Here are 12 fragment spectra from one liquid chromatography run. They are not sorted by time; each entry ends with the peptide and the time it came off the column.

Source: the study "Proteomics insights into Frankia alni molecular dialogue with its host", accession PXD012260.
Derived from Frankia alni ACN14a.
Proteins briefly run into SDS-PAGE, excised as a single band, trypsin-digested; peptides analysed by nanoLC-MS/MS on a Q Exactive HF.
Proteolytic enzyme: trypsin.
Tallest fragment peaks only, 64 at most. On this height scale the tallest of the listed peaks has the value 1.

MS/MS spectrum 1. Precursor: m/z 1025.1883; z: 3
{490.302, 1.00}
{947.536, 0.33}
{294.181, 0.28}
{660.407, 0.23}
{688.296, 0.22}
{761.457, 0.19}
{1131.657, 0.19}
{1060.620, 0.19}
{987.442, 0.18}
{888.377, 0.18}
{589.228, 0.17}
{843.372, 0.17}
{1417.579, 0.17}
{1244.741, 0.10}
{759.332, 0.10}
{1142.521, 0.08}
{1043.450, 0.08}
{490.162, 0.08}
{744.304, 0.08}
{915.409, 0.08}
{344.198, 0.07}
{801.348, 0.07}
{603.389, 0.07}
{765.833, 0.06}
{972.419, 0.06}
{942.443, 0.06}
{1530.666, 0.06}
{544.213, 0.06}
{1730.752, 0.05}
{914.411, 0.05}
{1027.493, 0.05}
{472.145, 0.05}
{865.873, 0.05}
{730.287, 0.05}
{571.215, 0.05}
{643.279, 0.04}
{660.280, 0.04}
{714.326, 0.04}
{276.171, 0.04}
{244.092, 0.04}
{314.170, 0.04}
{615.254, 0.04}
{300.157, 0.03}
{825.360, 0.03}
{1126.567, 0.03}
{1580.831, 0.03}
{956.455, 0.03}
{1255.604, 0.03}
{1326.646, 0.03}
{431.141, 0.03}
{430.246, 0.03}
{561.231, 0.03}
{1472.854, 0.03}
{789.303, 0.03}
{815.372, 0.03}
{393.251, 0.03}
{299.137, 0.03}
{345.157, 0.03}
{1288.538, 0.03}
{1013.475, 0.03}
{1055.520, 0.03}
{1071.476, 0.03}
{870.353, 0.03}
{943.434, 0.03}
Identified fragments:
| m/z | ion |
|---|---|
| 490.302 | y4 |
| 947.536 | y8 |
| 294.181 | y2 |
| 660.407 | y6 |
| 688.296 | b7 |
| 761.457 | y7 |
| 1131.657 | y10 |
| 1060.620 | y9 |
| 987.442 | b10 |
| 888.377 | b9 |
| 589.228 | b6 |
| 1417.579 | b14 |
| 1244.741 | y11 |
| 759.332 | b8 |
| 490.162 | b5 |
| 344.198 | internal-PVF |
| 603.389 | y5 |
| 1530.666 | b15 |
| 1730.752 | b17 |
| 472.145 | b5-H2O |
| 571.215 | b6-H2O |
| 276.171 | y2-H2O |
| 244.092 | b3 |
| 314.170 | internal-DVV |
| 300.157 | internal-VAE |
| 431.141 | internal-GDEE |
| 561.231 | a6 |
| 1472.854 | y13 |
| 393.251 | y3 |
| 345.157 | internal-WTG |
| 1288.538 | b13 |
Likeliest peptide: AGDMDVVAEVGDEEIAEVLAIWTGIPVFK - 0.99
Eluted at 60.8 min

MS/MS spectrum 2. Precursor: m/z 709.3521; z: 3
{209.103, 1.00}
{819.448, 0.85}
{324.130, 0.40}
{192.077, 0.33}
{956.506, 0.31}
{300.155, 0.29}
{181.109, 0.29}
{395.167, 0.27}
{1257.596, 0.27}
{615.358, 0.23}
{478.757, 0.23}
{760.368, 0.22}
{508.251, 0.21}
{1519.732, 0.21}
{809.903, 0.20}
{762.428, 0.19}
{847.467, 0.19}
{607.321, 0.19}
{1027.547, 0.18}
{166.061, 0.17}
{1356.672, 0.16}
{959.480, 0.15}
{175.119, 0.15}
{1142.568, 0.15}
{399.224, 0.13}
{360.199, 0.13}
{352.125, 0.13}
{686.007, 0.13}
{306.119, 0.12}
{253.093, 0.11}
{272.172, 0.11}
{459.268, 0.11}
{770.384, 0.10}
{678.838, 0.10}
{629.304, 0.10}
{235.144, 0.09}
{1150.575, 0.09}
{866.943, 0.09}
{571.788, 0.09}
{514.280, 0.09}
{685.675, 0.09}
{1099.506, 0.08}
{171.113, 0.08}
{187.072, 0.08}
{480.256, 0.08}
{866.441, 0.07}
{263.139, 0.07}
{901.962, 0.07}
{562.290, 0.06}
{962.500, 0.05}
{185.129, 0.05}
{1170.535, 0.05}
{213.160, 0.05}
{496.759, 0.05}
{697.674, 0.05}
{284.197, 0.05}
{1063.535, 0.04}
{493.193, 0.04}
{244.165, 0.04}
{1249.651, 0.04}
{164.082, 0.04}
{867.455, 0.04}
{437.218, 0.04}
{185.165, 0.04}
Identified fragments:
| m/z | ion |
|---|---|
| 209.103 | b2 |
| 819.448 | y8 |
| 324.130 | b3 |
| 956.506 | y9 |
| 300.155 | internal-DAL |
| 181.109 | a2 |
| 395.167 | b4 |
| 1257.596 | y12 |
| 615.358 | y6 |
| 478.757 | y9++ |
| 760.368 | y14++ |
| 508.251 | b5 |
| 1519.732 | y14 |
| 809.903 | y15++ |
| 762.428 | y7 |
| 607.321 | b6 |
| 1027.547 | y10 |
| 1356.672 | y13 |
| 959.480 | y18++ |
| 175.119 | y1 |
| 1142.568 | y11 |
| 399.224 | internal-DALV |
| 360.199 | y3 |
| 686.007 | y19+++ 13C |
| 306.119 | b3-H2O |
| 253.093 | internal-HD |
| 459.268 | y4 |
| 770.384 | b7 |
| 678.838 | y13++ |
| 629.304 | y12++ |
| 235.144 | internal-VY-CO |
| 866.943 | y16++ 13C |
| 571.788 | y11++ |
| 514.280 | y10++ |
| 685.675 | y19+++ |
| 1099.506 | b10 |
| 187.072 | internal-DA |
| 480.256 | a5 |
| 866.441 | y16++ |
| 263.139 | internal-VY |
| 901.962 | y17++ |
| 185.129 | internal-AL |
| 1170.535 | b11 |
| 213.160 | internal-LV |
| 284.197 | internal-ALV |
| 493.193 | internal-YVDD |
| 437.218 | internal-HDAL |
| 185.165 | internal-LV-CO |
Likeliest peptide: AHDALVYVDDAHGFGVVGQR - 0.99
Eluted at 42.8 min

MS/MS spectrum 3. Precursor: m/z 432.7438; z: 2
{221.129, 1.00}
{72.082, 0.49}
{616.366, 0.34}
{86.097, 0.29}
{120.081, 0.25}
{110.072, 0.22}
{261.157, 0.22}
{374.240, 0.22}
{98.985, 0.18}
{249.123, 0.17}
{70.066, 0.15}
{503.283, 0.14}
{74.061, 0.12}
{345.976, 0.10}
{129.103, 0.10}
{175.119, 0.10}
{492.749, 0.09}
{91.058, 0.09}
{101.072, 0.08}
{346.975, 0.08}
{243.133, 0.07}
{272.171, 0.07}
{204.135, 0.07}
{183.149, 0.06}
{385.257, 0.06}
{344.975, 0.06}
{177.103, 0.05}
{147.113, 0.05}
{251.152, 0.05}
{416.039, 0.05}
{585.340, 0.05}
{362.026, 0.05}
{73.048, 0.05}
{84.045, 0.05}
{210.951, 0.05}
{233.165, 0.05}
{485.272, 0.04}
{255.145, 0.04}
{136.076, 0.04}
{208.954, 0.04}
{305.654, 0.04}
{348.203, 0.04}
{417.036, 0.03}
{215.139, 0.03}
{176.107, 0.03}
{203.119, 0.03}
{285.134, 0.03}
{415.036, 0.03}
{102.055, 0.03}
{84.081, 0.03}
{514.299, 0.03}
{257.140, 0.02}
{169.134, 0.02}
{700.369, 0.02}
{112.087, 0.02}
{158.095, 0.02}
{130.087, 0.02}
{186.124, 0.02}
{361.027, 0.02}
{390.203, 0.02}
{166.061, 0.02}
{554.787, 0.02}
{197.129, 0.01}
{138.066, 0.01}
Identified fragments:
| m/z | ion |
|---|---|
| 221.129 | a2 |
| 616.366 | y6 |
| 86.097 | imm(L/I) |
| 120.081 | imm(F) |
| 261.157 | y3 |
| 374.240 | y4 |
| 249.123 | b2 |
| 503.283 | y5 |
| 74.061 | a1 |
| 129.103 | y1-H2O |
| 243.133 | internal-LE |
| 204.135 | y2 |
| 147.113 | y1 |
| 84.045 | imm(E-H2O) |
| 485.272 | y5-H2O |
| 215.139 | internal-LE-CO |
| 102.055 | imm(E) |
| 84.081 | imm(K-NH3) |
| 700.369 | b7-H2O |
| 130.087 | y1-NH3 |
| 186.124 | y2-H2O |
| 390.203 | internal-FLE |
Likeliest peptide: TFLELGGK - 0.99
Eluted at 42.5 min

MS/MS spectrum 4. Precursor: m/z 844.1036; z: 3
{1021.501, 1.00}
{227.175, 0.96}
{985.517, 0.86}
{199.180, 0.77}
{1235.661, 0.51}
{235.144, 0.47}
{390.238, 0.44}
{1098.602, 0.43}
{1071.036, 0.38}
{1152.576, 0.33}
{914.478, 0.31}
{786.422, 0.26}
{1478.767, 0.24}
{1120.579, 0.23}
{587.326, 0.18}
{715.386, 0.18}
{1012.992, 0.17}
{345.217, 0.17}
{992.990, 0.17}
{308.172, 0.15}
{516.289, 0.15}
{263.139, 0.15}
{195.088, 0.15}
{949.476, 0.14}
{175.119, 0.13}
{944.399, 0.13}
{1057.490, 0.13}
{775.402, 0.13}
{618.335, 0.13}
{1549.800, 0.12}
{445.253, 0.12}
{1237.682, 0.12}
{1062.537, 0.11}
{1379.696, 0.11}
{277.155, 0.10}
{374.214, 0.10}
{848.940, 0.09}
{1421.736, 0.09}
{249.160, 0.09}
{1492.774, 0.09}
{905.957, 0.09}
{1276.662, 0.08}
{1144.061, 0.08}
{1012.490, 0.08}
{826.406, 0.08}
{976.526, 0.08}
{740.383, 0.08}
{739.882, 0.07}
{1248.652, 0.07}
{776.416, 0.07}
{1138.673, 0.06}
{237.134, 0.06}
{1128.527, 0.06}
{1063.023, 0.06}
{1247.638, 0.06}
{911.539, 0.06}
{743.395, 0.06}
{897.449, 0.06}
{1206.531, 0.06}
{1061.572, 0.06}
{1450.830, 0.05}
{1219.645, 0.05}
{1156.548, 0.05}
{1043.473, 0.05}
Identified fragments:
| m/z | ion |
|---|---|
| 1021.501 | y20++ |
| 227.175 | b2 |
| 985.517 | y10 |
| 199.180 | a2 |
| 1235.661 | y12 |
| 235.144 | internal-YV-CO |
| 390.238 | b3 |
| 1098.602 | y11 |
| 1071.036 | y21++ |
| 1152.576 | y22++ |
| 914.478 | y9 |
| 786.422 | y8 |
| 1478.767 | y14 |
| 587.326 | y6 |
| 715.386 | y7 |
| 1012.992 | y20-NH3++ |
| 992.990 | y19++ |
| 516.289 | y5 |
| 263.139 | internal-YV |
| 949.476 | y18++ |
| 175.119 | y1 |
| 775.402 | y15++ |
| 618.335 | y12++ |
| 1549.800 | y15 |
| 445.253 | y4 |
| 277.155 | internal-LY |
| 374.214 | y3 |
| 848.940 | y16++ |
| 1421.736 | y13 |
| 249.160 | internal-LY-CO |
| 905.957 | y17++ |
| 1144.061 | y22-NH3++ |
| 1012.490 | y20-H2O++ |
| 740.383 | y14++ 13C |
| 739.882 | y14++ |
| 897.449 | y9-NH3 |
Likeliest peptide: ILYVGSSNFAGWHIAQAQAAAAQR - 0.99
Eluted at 52.0 min

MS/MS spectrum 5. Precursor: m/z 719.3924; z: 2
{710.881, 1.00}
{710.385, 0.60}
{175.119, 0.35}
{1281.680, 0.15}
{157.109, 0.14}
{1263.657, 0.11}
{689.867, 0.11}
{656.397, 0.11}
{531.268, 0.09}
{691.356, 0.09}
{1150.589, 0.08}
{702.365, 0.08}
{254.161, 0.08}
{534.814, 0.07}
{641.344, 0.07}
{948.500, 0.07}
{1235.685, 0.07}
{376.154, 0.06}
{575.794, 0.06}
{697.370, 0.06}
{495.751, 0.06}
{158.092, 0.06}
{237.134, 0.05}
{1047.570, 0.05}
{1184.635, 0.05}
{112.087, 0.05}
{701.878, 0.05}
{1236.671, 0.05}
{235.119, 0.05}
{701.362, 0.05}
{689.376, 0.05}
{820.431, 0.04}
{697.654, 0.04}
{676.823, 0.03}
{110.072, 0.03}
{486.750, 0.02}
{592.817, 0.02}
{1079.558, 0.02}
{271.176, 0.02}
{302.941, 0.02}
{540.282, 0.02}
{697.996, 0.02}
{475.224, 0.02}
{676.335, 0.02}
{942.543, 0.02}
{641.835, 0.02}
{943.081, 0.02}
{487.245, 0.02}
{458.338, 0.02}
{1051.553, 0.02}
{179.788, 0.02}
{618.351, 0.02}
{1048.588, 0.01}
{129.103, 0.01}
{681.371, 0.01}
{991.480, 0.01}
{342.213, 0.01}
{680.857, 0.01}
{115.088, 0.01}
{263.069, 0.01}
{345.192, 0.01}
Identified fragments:
| m/z | ion |
|---|---|
| 710.881 | precursor-NH3++ |
| 710.385 | precursor-H2O++ |
| 175.119 | y1 |
| 1281.680 | y12 |
| 157.109 | y1-H2O |
| 1263.657 | b12 |
| 531.268 | b10-H2O++ |
| 1150.589 | b11 |
| 254.161 | b2 |
| 641.344 | y12++ |
| 948.500 | y9 |
| 575.794 | b11++ |
| 495.751 | b9-H2O++ |
| 158.092 | y1-NH3 |
| 237.134 | b2-NH3 |
| 1047.570 | y10 |
| 1184.635 | y11 |
| 112.087 | imm(R-NH3) |
| 235.119 | internal-PH |
| 689.376 | b6 |
| 820.431 | b7 |
| 110.072 | imm(H) |
| 592.817 | y11++ |
| 1079.558 | b10 |
| 271.176 | y2-NH3 |
| 540.282 | b10++ |
| 1051.553 | a10 |
| 618.351 | b5 |
| 991.480 | b9-NH3 |
| 342.213 | y3-NH3 |
| 345.192 | b6++ |
Likeliest peptide: RPHVQAMTSAALR - 0.99
Eluted at 20.2 min

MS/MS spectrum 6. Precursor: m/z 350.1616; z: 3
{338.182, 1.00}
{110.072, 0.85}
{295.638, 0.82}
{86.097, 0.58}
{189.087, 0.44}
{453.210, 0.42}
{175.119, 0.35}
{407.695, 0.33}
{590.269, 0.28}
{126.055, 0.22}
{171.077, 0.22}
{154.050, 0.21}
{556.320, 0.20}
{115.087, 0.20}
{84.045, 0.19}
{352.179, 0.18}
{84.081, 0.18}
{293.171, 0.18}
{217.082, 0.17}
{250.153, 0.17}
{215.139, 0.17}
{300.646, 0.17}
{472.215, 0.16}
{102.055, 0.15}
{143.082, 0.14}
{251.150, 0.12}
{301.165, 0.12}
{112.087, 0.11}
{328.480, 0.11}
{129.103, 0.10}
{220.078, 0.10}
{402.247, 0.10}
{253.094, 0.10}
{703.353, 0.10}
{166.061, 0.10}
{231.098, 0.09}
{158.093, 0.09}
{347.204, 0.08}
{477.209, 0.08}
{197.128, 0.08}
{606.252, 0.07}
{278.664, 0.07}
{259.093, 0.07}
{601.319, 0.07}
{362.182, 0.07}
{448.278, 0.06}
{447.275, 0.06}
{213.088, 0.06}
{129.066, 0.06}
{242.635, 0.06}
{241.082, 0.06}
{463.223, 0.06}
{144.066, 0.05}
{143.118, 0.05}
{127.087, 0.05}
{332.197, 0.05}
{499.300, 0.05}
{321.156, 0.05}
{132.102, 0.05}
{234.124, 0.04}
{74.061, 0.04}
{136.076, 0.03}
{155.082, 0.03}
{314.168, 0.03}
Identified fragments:
| m/z | ion |
|---|---|
| 338.182 | y2 |
| 110.072 | imm(H) |
| 295.638 | y4++ |
| 86.097 | imm(L/I) |
| 189.087 | a2 |
| 453.210 | y3 |
| 175.119 | y1 |
| 407.695 | y6-H2O++ |
| 590.269 | y4 |
| 84.045 | imm(E-H2O) |
| 352.179 | y5++ |
| 217.082 | b2 |
| 472.215 | y7-H2O++ |
| 102.055 | imm(E) |
| 251.150 | internal-LH |
| 112.087 | imm(R-NH3) |
| 253.094 | internal-HD |
| 703.353 | y5 |
| 231.098 | internal-EE-CO |
| 158.093 | y1-NH3 |
| 259.093 | internal-EE |
| 241.082 | internal-EE-H2O |
| 321.156 | y2-NH3 |
| 136.076 | imm(Y) |
Likeliest peptide: SEELHDYR - 0.99
Eluted at 14.1 min

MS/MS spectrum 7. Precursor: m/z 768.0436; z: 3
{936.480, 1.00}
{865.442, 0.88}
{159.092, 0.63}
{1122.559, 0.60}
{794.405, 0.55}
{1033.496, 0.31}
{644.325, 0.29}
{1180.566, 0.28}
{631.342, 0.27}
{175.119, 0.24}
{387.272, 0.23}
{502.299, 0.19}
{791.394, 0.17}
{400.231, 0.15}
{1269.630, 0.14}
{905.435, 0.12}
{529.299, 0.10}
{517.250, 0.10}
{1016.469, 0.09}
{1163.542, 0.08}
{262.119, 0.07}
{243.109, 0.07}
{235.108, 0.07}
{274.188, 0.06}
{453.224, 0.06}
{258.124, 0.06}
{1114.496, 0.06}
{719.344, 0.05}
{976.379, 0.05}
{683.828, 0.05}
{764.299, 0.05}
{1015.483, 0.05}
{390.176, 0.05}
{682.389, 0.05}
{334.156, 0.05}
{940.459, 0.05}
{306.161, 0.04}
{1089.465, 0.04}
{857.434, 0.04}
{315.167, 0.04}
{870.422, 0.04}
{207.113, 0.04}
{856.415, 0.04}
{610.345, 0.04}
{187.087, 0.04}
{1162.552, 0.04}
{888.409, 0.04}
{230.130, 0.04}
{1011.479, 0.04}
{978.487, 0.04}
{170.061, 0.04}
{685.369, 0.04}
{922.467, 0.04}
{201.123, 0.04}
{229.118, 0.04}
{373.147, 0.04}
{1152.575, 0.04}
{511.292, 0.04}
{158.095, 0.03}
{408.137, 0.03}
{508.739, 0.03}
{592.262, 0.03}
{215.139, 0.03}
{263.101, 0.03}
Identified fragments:
| m/z | ion |
|---|---|
| 936.480 | y8 |
| 865.442 | y7 |
| 159.092 | imm(W) |
| 1122.559 | y9 |
| 794.405 | y6 |
| 1033.496 | b9 |
| 644.325 | b6 |
| 1180.566 | b10 |
| 631.342 | y5 |
| 175.119 | y1 |
| 387.272 | y3 |
| 502.299 | y4 |
| 791.394 | b7 |
| 1269.630 | y10 |
| 905.435 | b8 |
| 529.299 | b5 |
| 517.250 | b9++ |
| 1016.469 | b9-NH3 |
| 1163.542 | b10-NH3 |
| 262.119 | internal-FN |
| 243.109 | internal-NQ |
| 235.108 | internal-AY |
| 274.188 | y2 |
| 453.224 | b8++ |
| 258.124 | internal-WA |
| 719.344 | b12++ |
| 683.828 | b11++ |
| 1015.483 | b9-H2O |
| 390.176 | internal-FNQ |
| 334.156 | internal-FW |
| 306.161 | internal-FW-CO |
| 315.167 | b3 |
| 207.113 | internal-AY-CO |
| 1162.552 | b10-H2O |
| 888.409 | b8-NH3 |
| 230.130 | internal-WA-CO |
| 201.123 | internal-LD-CO |
| 229.118 | internal-LD |
| 1152.575 | a10 |
| 511.292 | b5-H2O |
| 158.095 | y1-NH3 |
| 508.739 | b9-NH3++ |
| 215.139 | internal-TL |
| 263.101 | internal-DF |
Likeliest peptide: KADTLDFNQFWAAYEDLVR - 0.99
Eluted at 60.0 min

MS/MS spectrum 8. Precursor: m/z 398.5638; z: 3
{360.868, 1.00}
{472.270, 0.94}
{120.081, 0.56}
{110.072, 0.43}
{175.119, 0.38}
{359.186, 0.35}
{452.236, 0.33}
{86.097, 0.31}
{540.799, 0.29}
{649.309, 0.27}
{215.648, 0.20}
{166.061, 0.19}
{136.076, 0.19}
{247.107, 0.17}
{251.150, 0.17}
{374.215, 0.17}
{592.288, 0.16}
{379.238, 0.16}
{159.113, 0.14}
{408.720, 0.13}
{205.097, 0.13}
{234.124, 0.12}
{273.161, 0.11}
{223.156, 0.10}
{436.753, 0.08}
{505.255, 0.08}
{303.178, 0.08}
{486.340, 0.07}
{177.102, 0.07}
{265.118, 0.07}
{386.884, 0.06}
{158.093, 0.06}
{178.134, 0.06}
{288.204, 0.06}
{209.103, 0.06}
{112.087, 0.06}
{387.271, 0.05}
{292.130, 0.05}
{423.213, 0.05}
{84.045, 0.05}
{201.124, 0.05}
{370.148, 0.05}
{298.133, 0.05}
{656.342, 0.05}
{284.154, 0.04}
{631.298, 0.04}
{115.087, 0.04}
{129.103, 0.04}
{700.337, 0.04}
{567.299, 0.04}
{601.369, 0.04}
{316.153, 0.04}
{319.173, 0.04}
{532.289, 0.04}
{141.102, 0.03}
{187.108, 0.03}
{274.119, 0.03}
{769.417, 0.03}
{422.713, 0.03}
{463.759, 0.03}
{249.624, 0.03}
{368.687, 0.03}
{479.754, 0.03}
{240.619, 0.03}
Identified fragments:
| m/z | ion |
|---|---|
| 360.868 | y9+++ |
| 472.270 | y8++ |
| 110.072 | imm(H) |
| 175.119 | y1 |
| 86.097 | imm(L/I) |
| 540.799 | y9++ |
| 251.150 | b2 |
| 379.238 | y6++ |
| 223.156 | a2 |
| 436.753 | y7++ |
| 486.340 | y4 |
| 158.093 | y1-NH3 |
| 288.204 | y2 |
| 112.087 | imm(R-NH3) |
| 387.271 | y3 |
| 601.369 | y5 |
| 532.289 | y9-NH3++ |
| 463.759 | y8-NH3++ |
Likeliest peptide: LHADRDVVLR - 0.99
Eluted at 19.3 min

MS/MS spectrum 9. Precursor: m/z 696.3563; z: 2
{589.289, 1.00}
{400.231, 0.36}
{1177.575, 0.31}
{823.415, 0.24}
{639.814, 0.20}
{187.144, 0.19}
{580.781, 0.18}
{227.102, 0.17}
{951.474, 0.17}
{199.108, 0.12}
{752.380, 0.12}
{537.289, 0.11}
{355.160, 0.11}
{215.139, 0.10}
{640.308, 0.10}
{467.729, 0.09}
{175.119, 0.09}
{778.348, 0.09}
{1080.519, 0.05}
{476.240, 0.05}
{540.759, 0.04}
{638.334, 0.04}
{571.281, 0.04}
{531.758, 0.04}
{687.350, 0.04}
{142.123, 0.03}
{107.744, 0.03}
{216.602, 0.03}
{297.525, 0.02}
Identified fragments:
| m/z | ion |
|---|---|
| 589.289 | y10++ |
| 400.231 | y3 |
| 1177.575 | y10 |
| 823.415 | y7 |
| 639.814 | y11++ |
| 187.144 | a2 |
| 580.781 | y10-NH3++ |
| 227.102 | internal-PE |
| 951.474 | y8 |
| 199.108 | internal-TP |
| 752.380 | y6 |
| 537.289 | y4 |
| 355.160 | internal-PEQ |
| 215.139 | b2 |
| 467.729 | y8-NH3++ |
| 175.119 | y1 |
| 1080.519 | y9 |
| 476.240 | y8++ |
| 540.759 | y9++ |
| 638.334 | y5 |
| 531.758 | y9-H2O++ |
| 687.350 | precursor-H2O++ |
Likeliest peptide: ITPEQANTHPQR - 0.99
Eluted at 11.7 min

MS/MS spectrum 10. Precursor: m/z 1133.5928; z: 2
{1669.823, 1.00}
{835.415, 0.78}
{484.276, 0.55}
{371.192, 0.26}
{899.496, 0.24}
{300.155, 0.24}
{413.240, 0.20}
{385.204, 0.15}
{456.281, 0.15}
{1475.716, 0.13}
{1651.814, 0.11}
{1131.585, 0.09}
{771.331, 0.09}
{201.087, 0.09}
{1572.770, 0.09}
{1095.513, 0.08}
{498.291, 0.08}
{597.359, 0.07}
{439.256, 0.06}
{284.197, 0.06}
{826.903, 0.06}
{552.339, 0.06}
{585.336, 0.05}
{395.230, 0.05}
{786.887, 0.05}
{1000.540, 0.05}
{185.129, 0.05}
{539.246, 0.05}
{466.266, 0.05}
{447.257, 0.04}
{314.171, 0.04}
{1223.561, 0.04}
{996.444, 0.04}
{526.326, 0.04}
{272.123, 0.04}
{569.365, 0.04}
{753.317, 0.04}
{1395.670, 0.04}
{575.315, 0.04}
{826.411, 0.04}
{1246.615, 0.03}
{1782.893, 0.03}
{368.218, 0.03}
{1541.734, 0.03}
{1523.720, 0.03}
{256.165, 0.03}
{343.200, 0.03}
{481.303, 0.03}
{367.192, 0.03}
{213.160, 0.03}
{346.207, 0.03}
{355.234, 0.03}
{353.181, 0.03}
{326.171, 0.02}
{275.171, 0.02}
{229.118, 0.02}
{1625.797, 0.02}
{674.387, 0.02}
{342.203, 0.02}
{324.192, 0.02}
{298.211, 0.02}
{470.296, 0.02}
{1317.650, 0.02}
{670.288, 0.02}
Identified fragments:
| m/z | ion |
|---|---|
| 1669.823 | y16 |
| 835.415 | y16++ |
| 484.276 | b5 |
| 899.496 | y8 |
| 300.155 | b3 |
| 413.240 | b4 |
| 456.281 | a5 |
| 1475.716 | y14 |
| 1651.814 | y16-H2O |
| 1131.585 | y10 |
| 201.087 | b2 |
| 1572.770 | y15 |
| 597.359 | b6 |
| 284.197 | internal-VIA |
| 826.903 | y16-NH3++ |
| 395.230 | b4-H2O |
| 786.887 | y15++ |
| 1000.540 | y9 |
| 185.129 | internal-IA |
| 539.246 | internal-PPGTAD |
| 466.266 | b5-H2O |
| 447.257 | y4 |
| 569.365 | a6 |
| 575.315 | y5 |
| 826.411 | y16-H2O++ |
| 1246.615 | y11 |
| 1782.893 | y17 |
| 213.160 | internal-VI |
| 346.207 | y3 |
| 353.181 | internal-PPGT |
| 275.171 | y2 |
| 229.118 | internal-EV |
| 674.387 | y6 |
| 342.203 | internal-EVI |
| 324.192 | internal-EVI-H2O |
| 298.211 | internal-IAI |
| 1317.650 | y12 |
Likeliest peptide: AEVIAIPPGTADMTPQVQTAQK - 0.99
Eluted at 49.8 min

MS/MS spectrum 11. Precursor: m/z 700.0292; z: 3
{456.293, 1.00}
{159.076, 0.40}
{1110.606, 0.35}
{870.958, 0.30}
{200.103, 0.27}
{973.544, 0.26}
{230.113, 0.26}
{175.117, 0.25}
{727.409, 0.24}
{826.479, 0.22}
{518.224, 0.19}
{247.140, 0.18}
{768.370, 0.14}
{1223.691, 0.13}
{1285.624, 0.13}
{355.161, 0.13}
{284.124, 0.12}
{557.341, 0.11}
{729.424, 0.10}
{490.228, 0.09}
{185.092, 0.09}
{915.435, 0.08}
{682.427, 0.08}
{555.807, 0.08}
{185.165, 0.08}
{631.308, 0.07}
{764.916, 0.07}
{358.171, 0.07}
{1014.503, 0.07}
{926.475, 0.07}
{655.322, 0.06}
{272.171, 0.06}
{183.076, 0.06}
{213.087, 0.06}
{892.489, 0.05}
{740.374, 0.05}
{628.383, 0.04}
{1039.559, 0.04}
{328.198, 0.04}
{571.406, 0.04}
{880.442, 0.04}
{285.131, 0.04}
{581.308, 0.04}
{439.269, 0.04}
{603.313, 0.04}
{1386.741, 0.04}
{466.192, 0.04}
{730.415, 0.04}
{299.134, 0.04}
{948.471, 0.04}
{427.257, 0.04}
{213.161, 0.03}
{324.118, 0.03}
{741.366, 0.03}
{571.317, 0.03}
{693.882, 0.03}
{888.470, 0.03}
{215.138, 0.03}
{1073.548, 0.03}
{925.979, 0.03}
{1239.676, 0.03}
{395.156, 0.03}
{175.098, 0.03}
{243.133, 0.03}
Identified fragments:
| m/z | ion |
|---|---|
| 456.293 | y4 |
| 159.076 | b2 |
| 1110.606 | y10 |
| 870.958 | y16++ |
| 200.103 | internal-AQ |
| 973.544 | y9 |
| 230.113 | b3 |
| 175.117 | y1 |
| 727.409 | y7 |
| 826.479 | y8 |
| 518.224 | internal-PDAAY |
| 1223.691 | y11 |
| 355.161 | internal-PDAA |
| 284.124 | internal-PDA |
| 185.092 | internal-PD-CO |
| 555.807 | y10++ |
| 631.308 | internal-PDAAYI |
| 764.916 | y14++ |
| 358.171 | b4 |
| 926.475 | y17-NH3++ |
| 213.087 | internal-PD |
| 439.269 | y4-NH3 |
| 1386.741 | y12 |
| 571.317 | y5 |
| 693.882 | y12++ |
| 925.979 | y17-H2O++ |
Likeliest peptide: SAAQPDAAYIHFVGVDPALR - 0.99
Eluted at 51.9 min

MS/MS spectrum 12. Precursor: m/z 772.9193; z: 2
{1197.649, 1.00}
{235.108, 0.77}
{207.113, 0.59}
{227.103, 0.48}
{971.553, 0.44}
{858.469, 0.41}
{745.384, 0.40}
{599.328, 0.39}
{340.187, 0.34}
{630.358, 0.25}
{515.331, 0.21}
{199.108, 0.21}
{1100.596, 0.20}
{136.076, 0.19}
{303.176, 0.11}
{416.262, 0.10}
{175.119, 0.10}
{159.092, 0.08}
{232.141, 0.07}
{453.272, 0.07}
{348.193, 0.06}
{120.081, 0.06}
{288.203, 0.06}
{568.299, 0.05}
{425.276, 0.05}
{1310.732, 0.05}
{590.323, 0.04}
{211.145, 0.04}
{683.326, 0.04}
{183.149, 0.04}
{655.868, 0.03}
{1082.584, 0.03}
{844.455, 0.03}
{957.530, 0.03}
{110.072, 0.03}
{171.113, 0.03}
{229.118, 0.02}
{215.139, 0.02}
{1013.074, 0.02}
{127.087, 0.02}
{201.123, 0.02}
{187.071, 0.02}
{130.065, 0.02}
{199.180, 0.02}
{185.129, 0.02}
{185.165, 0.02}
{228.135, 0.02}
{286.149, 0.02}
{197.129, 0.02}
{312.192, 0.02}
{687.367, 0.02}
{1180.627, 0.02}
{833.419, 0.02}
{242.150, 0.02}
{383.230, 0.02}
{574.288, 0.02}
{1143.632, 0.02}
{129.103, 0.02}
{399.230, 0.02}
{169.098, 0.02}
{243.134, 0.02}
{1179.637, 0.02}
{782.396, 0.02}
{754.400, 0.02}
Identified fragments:
| m/z | ion |
|---|---|
| 1197.649 | y11 |
| 235.108 | b2 |
| 207.113 | a2 |
| 227.103 | internal-PE |
| 971.553 | y9 |
| 858.469 | y8 |
| 745.384 | y7 |
| 599.328 | y11++ |
| 340.187 | internal-LPE |
| 630.358 | y6 |
| 515.331 | y5 |
| 199.108 | internal-PE-CO |
| 1100.596 | y10 |
| 136.076 | imm(Y) |
| 303.176 | y3 |
| 416.262 | y4 |
| 175.119 | y1 |
| 232.141 | y2 |
| 453.272 | internal-LPEL |
| 348.193 | b3 |
| 568.299 | internal-PELLD |
| 1310.732 | y12 |
| 590.323 | y11-H2O++ |
| 211.145 | internal-LP |
| 683.326 | internal-PELLDD |
| 183.149 | internal-LP-CO |
| 655.868 | y12++ |
| 1082.584 | y10-H2O |
| 229.118 | internal-LD |
| 215.139 | internal-EL-CO |
| 201.123 | internal-LD-CO |
| 185.129 | internal-LA |
| 286.149 | y3-NH3 |
| 687.367 | b6 |
| 1180.627 | y11-NH3 |
| 242.150 | internal-LAG |
| 574.288 | b5 |
| 243.134 | internal-EL |
| 1179.637 | y11-H2O |
Likeliest peptide: AYLPELLDDVLAGR - 0.99
Eluted at 60.1 min